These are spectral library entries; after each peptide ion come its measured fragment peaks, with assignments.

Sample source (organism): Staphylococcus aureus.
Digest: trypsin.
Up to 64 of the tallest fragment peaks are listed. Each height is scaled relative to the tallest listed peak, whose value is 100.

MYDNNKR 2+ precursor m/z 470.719
[68.323]=24  [68.330]=11  [84.082]=19(imm(K-NH3))  [88.322]=10  [97.716]=22  [104.053]=100(imm(M))  [120.081]=79  [126.891]=10
[129.103]=22  [136.076]=27(imm(Y))  [165.103]=19  [175.119]=41(y1)  [210.025]=30  [222.096]=20  [231.176]=12  [267.116]=97(a2)
[288.136]=15  [323.667]=18(y5^2)  [398.752]=12  [403.963]=11  [405.198]=31(y6^2)  [531.303]=29(y4)  [633.335]=15  [646.327]=48(y5)
[647.322]=13  [809.387]=31(y6)
Reliability: 95%